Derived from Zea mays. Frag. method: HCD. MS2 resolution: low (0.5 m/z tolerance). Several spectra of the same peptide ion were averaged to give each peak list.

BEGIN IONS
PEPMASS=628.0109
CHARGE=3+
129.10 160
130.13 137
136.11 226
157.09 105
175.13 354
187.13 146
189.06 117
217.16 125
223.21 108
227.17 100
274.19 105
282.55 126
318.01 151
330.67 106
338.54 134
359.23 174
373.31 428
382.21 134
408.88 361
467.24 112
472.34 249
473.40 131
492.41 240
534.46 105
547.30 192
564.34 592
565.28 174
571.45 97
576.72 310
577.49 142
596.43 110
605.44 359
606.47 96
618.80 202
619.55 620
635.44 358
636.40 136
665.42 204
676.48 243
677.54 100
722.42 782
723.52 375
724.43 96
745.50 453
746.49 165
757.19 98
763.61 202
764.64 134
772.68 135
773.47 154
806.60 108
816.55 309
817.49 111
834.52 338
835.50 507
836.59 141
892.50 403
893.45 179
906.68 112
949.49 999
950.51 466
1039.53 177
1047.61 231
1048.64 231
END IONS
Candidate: HILAGLASAVGGLSAPYER (0.99)
Modified residues: none; Theoretical neutral mass: 1881.0108 Da; Stretches of unproven order: H1-I2, L3-G5, Y17-E18
Marked peaks:
- y1+, 175.13
- y3+, 467.24
- y4+, 564.34
- y5+, 635.44
- y6+, 722.42
- y7+, 835.50
- y8+, 892.50
- y9+, 949.49
- y10+, 1048.64
- y17++, 816.55
- b5+, 492.41
- b6+, 605.44
- b7+, 676.48
- b8+, 763.61
- b8++, 382.21
- b9+, 834.52
- b12+, 1047.61
- y4-NH3+, 547.30
- b8-H2O+, 745.50
- b9-H2O++, 408.88
- a2+, 223.21
- immonium Y, 136.11
- y4+ isotope, 565.28
- b6+ isotope, 606.47
- y5+ isotope, 636.40
- b7+ isotope, 677.54
- y6+ isotope, 723.52
- b8-H2O+ isotope, 746.49
- y7+ isotope, 836.59
- y8+ isotope, 893.45
- y9+ isotope, 950.51